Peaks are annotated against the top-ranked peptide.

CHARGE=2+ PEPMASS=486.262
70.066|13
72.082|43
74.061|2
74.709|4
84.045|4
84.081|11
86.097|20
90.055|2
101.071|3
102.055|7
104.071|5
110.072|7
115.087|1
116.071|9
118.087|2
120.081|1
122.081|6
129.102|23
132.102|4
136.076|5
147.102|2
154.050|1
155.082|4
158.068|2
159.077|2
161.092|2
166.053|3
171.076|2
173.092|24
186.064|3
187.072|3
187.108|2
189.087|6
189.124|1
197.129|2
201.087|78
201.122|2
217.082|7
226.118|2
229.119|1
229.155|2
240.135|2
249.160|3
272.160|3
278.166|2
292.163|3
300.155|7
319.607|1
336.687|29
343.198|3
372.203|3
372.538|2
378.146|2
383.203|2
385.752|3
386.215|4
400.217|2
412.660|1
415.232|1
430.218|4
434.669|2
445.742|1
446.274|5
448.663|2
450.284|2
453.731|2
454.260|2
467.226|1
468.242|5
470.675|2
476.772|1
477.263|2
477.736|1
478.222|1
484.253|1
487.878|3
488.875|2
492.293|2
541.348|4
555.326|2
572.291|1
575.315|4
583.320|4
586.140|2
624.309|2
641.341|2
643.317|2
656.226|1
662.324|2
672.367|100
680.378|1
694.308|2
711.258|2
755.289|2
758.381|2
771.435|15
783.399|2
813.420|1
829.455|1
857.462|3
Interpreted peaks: 70.066 Imm-P, 72.082 Imm-V, 74.061 Imm-T, 84.045 Imm-E-H2O, 90.055 y1, 102.055 Imm-E, 173.092 a2, 189.124 y2, 197.129 internal VP, 201.087 b2, 201.122 internal TV, 229.119 internal EV, 272.160 a3, 300.155 b3, 336.687 y6++, 383.203 internal PER, 446.274 y4, 484.253 internal PERT, 575.315 y5, 583.320 internal PERTV, 672.367 y6, 771.435 y7, 783.399 b7
Likeliest peptide: AEVPERTVA (confidence 99%)
Mods: none | Molecular formula: C41H70N12O15 | Calculated mass: 970.5084 Da | Intensity explained: 59% | Bond coverage: 6 of 8 | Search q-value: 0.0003 | From protein: Protein PEAK3 (PEAK3, Q6ZS72) | Species: Homo sapiens | Order not shown by the fragments: A1-E2, R6-T7

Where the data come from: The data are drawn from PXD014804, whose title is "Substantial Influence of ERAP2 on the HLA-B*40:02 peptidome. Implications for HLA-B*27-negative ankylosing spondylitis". The analysed material came from Homo sapiens. Sample details: strain: HMy2.C1R transfected with HLA-B*40:02; material: B lymphoblastoid cells; extract: HLA class I-bound peptides (W6/32 immunoaffinity, acid elution). No protease was added before measurement. Spectra from Q Exactive, fragmentation method HCD.